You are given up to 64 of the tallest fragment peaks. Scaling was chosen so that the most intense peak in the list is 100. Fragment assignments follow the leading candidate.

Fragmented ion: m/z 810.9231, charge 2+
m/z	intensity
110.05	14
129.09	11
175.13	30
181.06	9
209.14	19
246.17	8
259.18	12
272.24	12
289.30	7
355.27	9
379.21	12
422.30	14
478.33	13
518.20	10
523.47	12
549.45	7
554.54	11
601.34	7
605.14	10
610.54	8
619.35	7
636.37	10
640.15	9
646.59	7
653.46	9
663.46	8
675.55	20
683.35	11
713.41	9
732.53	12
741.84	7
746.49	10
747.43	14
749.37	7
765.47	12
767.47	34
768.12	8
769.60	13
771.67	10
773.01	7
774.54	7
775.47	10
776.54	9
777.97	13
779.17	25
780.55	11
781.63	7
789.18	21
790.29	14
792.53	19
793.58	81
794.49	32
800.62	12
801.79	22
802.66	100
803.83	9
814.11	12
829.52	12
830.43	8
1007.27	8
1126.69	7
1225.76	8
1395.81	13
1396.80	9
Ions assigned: y(1) +R (175.13), y(2) +P (272.24), y(6) (732.53), y(7) +P (829.52), b(2) +HA (209.14), b(4) +GL (379.21), b(5) +V (478.33), b(6) +A (549.45), b(7) +S (636.37), b(8) +R (792.53), b(13)++ (675.55), y(10)-NH3 (1126.69), y(13)-NH3 (1395.81), b(7)-NH3 (619.35), b(8)-H2O (774.54), b(8)-NH3 (775.47), a(2) (181.06), precursor-H2O++ (801.79), y(7) 13C (830.43), y(13)-NH3 13C (1396.80)
Ranking: {"HAGLVASRPTC(cam)QAPR": "secure"}
Modified residues: carbamidomethylation on C11; Molecular formula: C67H113N25O20S; Explained intensity: 28%; Backbone bonds with an ion: 9 of 14; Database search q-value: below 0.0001; Protein match: Apicomplexan specific, related protein (TGRH88_043580, A0A7J6K1F3); Residues the ladder does not order: H1-A2, G3-L4, T10-A13

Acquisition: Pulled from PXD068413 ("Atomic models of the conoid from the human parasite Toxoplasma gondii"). The biological source of the sample is Toxoplasma gondii. Proteins were digested with trypsin. What were the spectra measured on? Orbitrap Eclipse. Fragment tolerance: 0.5 m/z.